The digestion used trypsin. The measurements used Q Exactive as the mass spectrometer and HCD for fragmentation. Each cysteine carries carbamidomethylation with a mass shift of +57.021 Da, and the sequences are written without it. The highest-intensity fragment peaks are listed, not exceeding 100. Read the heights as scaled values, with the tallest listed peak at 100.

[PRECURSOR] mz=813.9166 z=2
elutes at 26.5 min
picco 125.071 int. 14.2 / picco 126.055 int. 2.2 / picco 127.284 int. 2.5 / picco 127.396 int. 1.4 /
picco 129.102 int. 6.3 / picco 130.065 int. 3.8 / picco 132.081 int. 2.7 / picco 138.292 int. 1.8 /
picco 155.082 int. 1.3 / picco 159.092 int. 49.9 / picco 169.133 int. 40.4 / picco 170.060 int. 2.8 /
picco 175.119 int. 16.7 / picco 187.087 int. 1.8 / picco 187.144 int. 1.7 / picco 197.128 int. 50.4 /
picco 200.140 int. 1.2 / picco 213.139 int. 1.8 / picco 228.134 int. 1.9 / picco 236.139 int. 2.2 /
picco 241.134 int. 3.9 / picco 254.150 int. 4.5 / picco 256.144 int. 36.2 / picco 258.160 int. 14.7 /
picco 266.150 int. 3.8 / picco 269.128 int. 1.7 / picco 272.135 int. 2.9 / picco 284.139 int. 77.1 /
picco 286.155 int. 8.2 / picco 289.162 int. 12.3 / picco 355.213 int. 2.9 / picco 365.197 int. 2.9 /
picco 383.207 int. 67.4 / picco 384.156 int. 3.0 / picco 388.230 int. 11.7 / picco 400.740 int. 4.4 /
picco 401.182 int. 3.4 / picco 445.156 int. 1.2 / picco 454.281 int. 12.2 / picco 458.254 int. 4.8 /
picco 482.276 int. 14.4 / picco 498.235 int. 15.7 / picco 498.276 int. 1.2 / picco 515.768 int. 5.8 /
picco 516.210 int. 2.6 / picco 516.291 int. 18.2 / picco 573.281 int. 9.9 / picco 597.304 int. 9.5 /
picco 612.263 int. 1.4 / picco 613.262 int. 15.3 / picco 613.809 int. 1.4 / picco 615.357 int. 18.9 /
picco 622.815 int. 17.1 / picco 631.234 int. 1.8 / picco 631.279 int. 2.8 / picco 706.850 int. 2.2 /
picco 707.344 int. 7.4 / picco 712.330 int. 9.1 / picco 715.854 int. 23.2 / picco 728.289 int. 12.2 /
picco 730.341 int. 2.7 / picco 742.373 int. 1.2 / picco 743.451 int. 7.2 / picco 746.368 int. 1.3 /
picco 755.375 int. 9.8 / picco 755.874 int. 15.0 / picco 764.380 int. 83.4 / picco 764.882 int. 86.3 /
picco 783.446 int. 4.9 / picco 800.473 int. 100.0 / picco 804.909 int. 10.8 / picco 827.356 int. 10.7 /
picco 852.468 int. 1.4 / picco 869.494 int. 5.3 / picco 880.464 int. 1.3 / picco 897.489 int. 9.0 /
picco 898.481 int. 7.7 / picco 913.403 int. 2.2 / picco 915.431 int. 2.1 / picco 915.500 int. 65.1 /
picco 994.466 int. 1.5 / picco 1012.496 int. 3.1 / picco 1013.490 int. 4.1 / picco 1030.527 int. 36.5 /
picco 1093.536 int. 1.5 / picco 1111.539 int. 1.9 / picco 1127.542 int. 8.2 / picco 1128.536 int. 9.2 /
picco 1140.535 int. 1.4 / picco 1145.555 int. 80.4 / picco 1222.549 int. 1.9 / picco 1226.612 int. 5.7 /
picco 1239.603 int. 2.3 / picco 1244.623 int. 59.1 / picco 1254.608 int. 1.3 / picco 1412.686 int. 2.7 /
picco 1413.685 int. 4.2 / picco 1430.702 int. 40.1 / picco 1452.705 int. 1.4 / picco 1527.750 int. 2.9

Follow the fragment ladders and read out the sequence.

The precursor appears at m/z 813.9166 with charge 2+; its neutral mass is 1625.819 Da.

We read the y series from the C-terminus, starting from water plus a proton (19.018):
y1 175.119: +156.101 = R
y2 289.162: +114.043 = N
y3 388.230: +99.068 = V
y4 516.291: +128.061 = Q
y5 615.357: +99.066 = V
y6 743.451: +128.094 = K
y7 800.473: +57.022 = G
y8 915.500: +115.027 = perhaps D
y9 1030.527: +115.027 = D
y10 1145.555: +115.028 = D
y11 1244.623: +99.068 = V
y12 1430.702: +186.079 = W
y13 1527.750: +97.048 = P
Delta (MH+ - last y): 99.08 = V

For the b series, read from the N-terminus and start from a proton (1.007):
b2 197.128: +196.121 = tentatively P + V, order unknown
b3 383.207: +186.079 = W
b4 482.276: +99.069 = V
b5 597.304: +115.028 = D
b6 712.330: +115.026 = D
b7 827.356: +115.026 = perhaps D
b? 1111.539: +284.183 = tentatively K + R, order unknown
b? 1239.603: +128.064 = Q
b? 1452.705: +213.102 = tentatively N + V, order unknown
Step from the final b ion to the whole peptide (MH+ - H2O): 156.11 = R

These steps get as far as VPWVDD{115.026}GKVQVNR, leaving the gaps open.

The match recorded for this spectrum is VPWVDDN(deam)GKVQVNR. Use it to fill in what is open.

Gap 115.026 -> N(deam) (115.027)
Its calculated mass is 1625.816 Da, and the precursor gives 1625.819.

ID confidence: 99%
What each peak is: 159.092 Imm-W, 169.133 a2, 175.119 y1, 197.128 b2, 200.140 int. VQ-28, 228.134 int. VQ, 256.144 int. PW-28, 258.160 int. WV-28, 272.135 y2-17, 284.139 int. PW, 286.155 int. WV, 289.162 y2, 355.213 a3, 365.197 b3-18, 383.207 b3, 388.230 y3, 400.740 y7^2+, 401.182 int. WVD, 445.156 int. VDDN(deam), 454.281 a4, 458.254 y8^2+, 482.276 b4, 498.235 int. PWVD, 498.276 y4-18, 515.768 y9^2+, 516.210 int. WVDD, 516.291 y4, 573.281 y10^2+, 597.304 b5, 613.262 int. PWVDD, 613.809 y11-18^2+, 615.357 y5, 622.815 y11^2+, 706.850 y12-18^2+, 707.344 y12-17^2+, 712.330 b6, 715.854 y12^2+, 728.289 int. PWVDDN(deam), 743.451 y6, 755.375 y13-18^2+, 755.874 y13-17^2+, 764.380 y13^2+, 764.882 y13^2+ iso1, 783.446 y7-17, 800.473 y7, 804.909 precursor-18^2+, 827.356 b7, 898.481 y8-17, 915.500 y8, 994.466 b9-18, 1030.527 y9, 1093.536 b10-18, 1111.539 b10, 1127.542 y10-18, 1128.536 y10-17, 1145.555 y10, 1226.612 y11-18, 1239.603 b11, 1244.623 y11, 1412.686 y12-18, 1413.685 y12-17, 1430.702 y12, 1452.705 b13, 1527.750 y13